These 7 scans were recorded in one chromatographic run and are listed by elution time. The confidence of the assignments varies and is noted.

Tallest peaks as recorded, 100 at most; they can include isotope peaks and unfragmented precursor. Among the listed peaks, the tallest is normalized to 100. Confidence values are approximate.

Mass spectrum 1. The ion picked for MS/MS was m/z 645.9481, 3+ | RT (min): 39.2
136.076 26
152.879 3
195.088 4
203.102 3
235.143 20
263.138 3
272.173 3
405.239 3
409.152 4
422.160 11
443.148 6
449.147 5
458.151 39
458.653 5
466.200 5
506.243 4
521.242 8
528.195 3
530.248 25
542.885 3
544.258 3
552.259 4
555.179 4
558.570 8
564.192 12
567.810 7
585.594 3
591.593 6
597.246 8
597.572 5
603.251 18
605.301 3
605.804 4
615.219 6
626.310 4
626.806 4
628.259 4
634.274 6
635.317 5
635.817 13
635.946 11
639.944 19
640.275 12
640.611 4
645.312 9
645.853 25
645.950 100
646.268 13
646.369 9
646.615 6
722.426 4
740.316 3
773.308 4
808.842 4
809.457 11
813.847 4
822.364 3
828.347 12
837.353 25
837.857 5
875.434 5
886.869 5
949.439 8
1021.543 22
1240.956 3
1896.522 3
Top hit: YVGHSMSDPDSQYRKK, carrying a calcium ion in place of two protons (+37.947 Da) at an undetermined site
Posterior probability: 40%
Other contenders: none found
Interpreted peaks: precursor+++ (645.950) | b(8)++ (458.151) | immonium Y (136.076) | y(14)++ (837.353) | y(8) (1021.543) | a(2) (235.143) | precursor-H2O+++ (639.944) | y(14)-H2O++ (828.347) | b(10)++ (564.192) | precursor-H2O+++ isotope (640.275) | y(6) (809.457) | y(14)+++ (558.570) | y(15)+++ (591.593) | b(8)-H2O++ (449.147) | y(14)++ isotope (837.857) | b(8)++ isotope (458.653) | y(5) (722.426) | y(13)++ (808.842) | GH internal (195.088) | b(10)-H2O++ (555.179) | precursor-H2O+++ 2nd isotope (640.611) | y(12)++ (740.316) | b(5) (544.258) | y(6)++ (405.239) | b(2) (263.138)

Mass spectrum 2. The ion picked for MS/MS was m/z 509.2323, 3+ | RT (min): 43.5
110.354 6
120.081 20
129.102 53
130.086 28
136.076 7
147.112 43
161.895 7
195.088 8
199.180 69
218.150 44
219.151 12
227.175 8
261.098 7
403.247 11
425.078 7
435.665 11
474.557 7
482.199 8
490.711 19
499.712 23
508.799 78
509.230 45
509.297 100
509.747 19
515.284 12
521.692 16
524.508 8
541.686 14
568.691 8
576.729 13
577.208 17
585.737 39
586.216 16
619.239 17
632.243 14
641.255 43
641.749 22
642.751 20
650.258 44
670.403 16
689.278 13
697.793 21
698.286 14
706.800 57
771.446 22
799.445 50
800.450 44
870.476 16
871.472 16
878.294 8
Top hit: LLEGDTQEQQQAK with a calcium ion in place of two protons (+37.947 Da) (unlocalised)
Posterior probability: 90%
Other contenders: none found
Interpreted peaks: a(2) (199.180) | y(12)++ (706.800) | y(1)-H2O (129.102) | precursor+++ (509.230) | y(11)++ (650.258) | y(2) (218.150) | y(1) (147.112) | y(11)-H2O++ (641.255) | y(10)++ (585.737) | y(1)-NH3 (130.086) | y(8)++ (499.712) | y(12)-H2O++ (697.793) | y(8)-H2O++ (490.711) | y(12)-NH3++ (698.286) | y(10)-H2O++ (576.729) | y(2) isotope (219.151) | b(2) (227.175)

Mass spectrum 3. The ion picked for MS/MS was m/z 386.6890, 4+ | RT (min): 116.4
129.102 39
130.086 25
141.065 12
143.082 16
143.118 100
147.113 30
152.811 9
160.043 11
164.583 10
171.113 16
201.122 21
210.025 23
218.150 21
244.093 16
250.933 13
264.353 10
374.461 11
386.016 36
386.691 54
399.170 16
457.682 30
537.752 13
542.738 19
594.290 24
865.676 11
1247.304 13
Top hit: GLADISTEMKELAK and a calcium ion in place of two protons (+37.947 Da), position not fixed by the fragments
Posterior probability: 40%
Other contenders: none found
Interpreted peaks: a(2) (143.118) | precursor++++ (386.691) | y(1)-H2O (129.102) | y(1) (147.113) | y(1)-NH3 (130.086) | y(10)++ (594.290) | y(2)-NH3 (201.122) | y(2) (218.150) | b(10)++ (542.738) | b(2) (171.113) | y(9)++ (537.752)

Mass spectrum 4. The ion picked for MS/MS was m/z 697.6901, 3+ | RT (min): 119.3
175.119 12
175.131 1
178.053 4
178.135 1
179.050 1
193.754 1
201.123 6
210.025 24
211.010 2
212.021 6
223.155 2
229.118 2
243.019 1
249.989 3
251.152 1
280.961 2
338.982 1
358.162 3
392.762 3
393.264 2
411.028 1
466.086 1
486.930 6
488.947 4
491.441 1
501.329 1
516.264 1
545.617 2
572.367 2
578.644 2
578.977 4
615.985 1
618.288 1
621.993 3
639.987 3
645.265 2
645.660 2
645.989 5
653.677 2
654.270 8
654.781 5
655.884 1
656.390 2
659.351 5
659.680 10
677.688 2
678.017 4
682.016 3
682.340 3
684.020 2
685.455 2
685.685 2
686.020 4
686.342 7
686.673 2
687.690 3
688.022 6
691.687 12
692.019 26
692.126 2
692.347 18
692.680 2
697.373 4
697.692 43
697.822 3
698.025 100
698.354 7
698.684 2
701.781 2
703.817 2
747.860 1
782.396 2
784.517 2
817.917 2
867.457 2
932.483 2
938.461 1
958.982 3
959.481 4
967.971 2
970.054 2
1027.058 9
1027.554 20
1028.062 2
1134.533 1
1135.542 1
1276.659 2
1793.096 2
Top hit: DLEVASQPQVSDVLAVARR plus a calcium ion in place of two protons (+37.947 Da), site not determined
Posterior probability: 90%
Other contenders: none found
From protein: Pyruvate dehydrogenase E1 component subunit beta (C3747_20g79, A0A2V2XA32)
Taxon: Trypanosoma cruzi
Interpreted peaks: precursor+++ isotope (698.025) | precursor+++ (697.692) | precursor-NH3+++ (692.019) | precursor-NH3+++ isotope (692.347) | precursor-H2O+++ (691.687) | y(1) (175.119) | y(18)+++ isotope (659.680) | precursor+++ 2nd isotope (698.354) | a(2) (201.123) | y(18)+++ (659.351) | b(18)++ isotope (959.481) | y(7)++ (392.762) | b(18)++ (958.982) | b(3) (358.162) | precursor-NH3+++ 2nd isotope (692.680) | y(16)++ (867.457) | b(2) (229.118) | precursor+++ 3rd isotope (698.684) | y(14)++ (782.396) | y(15)++ (817.917) | y(5) (572.367) | y(7)++ isotope (393.264) | y(7) (784.517) | y(6) (685.455) | y(4) (501.329)

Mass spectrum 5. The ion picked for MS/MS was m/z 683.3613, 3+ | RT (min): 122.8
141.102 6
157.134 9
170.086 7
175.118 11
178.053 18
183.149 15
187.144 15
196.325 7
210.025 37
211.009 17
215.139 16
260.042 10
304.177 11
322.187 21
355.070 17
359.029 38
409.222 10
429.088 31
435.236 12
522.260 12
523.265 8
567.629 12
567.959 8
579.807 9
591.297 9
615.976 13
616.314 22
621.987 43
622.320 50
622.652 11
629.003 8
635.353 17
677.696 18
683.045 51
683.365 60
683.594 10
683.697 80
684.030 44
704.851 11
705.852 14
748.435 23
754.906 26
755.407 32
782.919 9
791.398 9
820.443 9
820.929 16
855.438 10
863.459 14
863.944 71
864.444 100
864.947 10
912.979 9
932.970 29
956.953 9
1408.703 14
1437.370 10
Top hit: ALHSMPGKEVLDLISPRY with a sodium ion in place of a proton (+21.982 Da); the site is not settled
Posterior probability: 40%
Other contenders: none found
Interpreted peaks: y(15)++ isotope (864.444) | y(15)++ (863.944) | y(16)+++ isotope (622.320) | y(16)+++ (621.987) | y(13)++ isotope (755.407) | y(13)++ (754.906) | y(6) (748.435) | b(3) (322.187) | y(5) (635.353) | y(7) (863.459) | y(4) (522.260) | y(3) (435.236) | y(16)+++ 2nd isotope (622.652) | b(3)-H2O (304.177) | b(4) (409.222) | y(15)-NH3++ (855.438) | y(15)++ 2nd isotope (864.947) | a(2) (157.134) | y(4) isotope (523.265)

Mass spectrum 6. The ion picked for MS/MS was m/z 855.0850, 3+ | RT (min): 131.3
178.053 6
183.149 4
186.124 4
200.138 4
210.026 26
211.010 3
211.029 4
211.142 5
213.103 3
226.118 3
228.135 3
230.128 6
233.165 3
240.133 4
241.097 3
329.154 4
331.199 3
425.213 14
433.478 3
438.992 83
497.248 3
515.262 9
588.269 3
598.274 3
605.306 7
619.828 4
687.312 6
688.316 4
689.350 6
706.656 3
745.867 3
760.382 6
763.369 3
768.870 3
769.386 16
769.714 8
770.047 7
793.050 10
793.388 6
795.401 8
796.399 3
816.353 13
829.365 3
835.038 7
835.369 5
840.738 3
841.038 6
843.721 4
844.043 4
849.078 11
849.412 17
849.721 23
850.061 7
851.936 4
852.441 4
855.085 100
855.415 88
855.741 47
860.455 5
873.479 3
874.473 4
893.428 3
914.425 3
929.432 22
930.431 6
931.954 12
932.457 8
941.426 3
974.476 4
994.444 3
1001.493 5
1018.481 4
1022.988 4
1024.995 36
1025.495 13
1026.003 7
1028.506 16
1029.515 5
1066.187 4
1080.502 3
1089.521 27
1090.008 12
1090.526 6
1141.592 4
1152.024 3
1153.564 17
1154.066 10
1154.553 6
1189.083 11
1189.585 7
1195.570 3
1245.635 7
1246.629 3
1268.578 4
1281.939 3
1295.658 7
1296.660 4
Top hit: no confident match

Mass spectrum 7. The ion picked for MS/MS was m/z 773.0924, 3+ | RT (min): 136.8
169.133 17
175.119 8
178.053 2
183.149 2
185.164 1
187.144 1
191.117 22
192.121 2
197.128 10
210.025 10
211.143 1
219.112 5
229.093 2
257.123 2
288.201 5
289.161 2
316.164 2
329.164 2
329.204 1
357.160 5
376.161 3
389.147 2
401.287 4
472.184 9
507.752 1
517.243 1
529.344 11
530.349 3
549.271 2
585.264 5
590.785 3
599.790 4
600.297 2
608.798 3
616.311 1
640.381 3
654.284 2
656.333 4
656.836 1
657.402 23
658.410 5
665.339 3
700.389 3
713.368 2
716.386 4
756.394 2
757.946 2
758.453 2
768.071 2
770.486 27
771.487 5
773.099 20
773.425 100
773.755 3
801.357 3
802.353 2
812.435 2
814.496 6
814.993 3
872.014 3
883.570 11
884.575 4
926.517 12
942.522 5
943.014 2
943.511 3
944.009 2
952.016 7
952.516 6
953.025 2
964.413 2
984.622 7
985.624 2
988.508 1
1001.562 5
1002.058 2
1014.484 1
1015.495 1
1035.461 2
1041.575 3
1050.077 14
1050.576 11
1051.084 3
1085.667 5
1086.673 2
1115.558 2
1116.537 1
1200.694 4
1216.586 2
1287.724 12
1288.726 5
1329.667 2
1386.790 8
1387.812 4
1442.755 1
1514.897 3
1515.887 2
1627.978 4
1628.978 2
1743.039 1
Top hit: AFPVC[Carbamidomethyl]N[Deamidated]LKVSDTTLLQQLIR
Posterior probability: 99%
Other contenders: none found
Theoretical neutral mass: 2316.2512 Da
Interpreted peaks: y(6) (770.486) | y(5) (657.402) | a(2) (191.117) | PV-CO internal (169.133) | y(18)++ (1050.077) | y(11) (1287.724) | y(18)++ isotope (1050.576) | y(7) (883.570) | y(4) (529.344) | PV internal (197.128) | PVC[Carbamidomethyl]N[Deamidated] internal (472.184) | y(1) (175.119) | y(12) (1386.790) | y(16)++ (952.016) | y(8) (984.622) | y(14)++ (814.496) | y(16)++ isotope (952.516) | y(9) (1085.667) | y(6) isotope (771.487) | y(11) isotope (1288.726) | y(5) isotope (658.410) | b(2) (219.112) | PVC[Carbamidomethyl] internal (357.160) | PVC[Carbamidomethyl]N[Deamidated]L internal (585.264) | y(17)++ (1001.562) | y(2) (288.201) | y(10) (1200.694) | y(14) (1627.978) | y(7) isotope (884.575) | y(3) (401.287) | y(13) (1514.897) | y(14)++ isotope (814.993) | y(18)-NH3++ (1041.575) | y(4) isotope (530.349) | y(16)-NH3++ (943.511) | y(18)++ 2nd isotope (1051.084) | y(5)-NH3 (640.381) | y(18)+++ (700.389) | y(9) isotope (1086.673) | PVC[Carbamidomethyl]N[Deamidated]LK internal (713.368) | y(17)++ isotope (1002.058) | C[Carbamidomethyl]N[Deamidated]L internal (389.147) | y(8) isotope (985.624) | y(16)-NH3++ isotope (944.009) | y(16)++ 2nd isotope (953.025) | y(14) isotope (1628.978) | QQ internal (257.123) | a(2) isotope (192.121) | y(13)++ (757.946) | b(3) (316.164) | y(13)++ isotope (758.453) | y(5)++ (329.204) | C[Carbamidomethyl]N[Deamidated]LK internal (517.243)

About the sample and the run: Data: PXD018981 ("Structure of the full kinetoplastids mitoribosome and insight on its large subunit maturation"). Organisms in this study: Leishmania tarentolae and Trypanosoma cruzi cruzi. Proteins precipitated in cold ammonium acetate/methanol, digested with trypsin, analysed by nanoLC-MS/MS on a Q Exactive Plus with EASY-nanoLC 1000, label-free. Digestion protease: trypsin.